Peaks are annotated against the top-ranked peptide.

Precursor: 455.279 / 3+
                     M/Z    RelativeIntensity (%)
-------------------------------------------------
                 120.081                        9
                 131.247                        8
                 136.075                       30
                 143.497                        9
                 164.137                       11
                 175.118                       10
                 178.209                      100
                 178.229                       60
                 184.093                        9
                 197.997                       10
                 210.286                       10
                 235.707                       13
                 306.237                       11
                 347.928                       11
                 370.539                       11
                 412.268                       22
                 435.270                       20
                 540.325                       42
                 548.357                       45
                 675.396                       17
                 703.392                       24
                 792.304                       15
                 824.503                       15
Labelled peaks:
- 175.118: y1
- 435.270: y3
- 548.357: y4
- 824.503: y6
- 412.268: b4
- 540.325: b5
- 703.392: b6
- 675.396: a6
- 120.081: imm(F)
- 136.075: imm(Y)
Interpretation: RALAQYLLFLR
Match probability: 99%
Modified residues: none
Calculated mass: 1362.8136 Da
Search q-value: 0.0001
Source protein: Peroxisomal membrane protein 2 (PXMP2, Q9NR77)
Residues: 20-30
Taxon: Homo sapiens

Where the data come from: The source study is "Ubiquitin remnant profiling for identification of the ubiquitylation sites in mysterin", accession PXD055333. Taxon: Homo sapiens. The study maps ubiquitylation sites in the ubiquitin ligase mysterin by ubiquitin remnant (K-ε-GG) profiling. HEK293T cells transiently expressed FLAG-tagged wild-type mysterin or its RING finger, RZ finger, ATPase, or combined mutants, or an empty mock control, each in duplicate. Sample details: strain: HEK293T; material: cells; genotype: mysterin wild type overexpression; extract: K-ε-GG ubiquitin remnant peptide enrichment. Enzymatic digestion was performed using trypsin. Acquisition details: instrument Orbitrap Fusion Lumos, fragmentation HCD.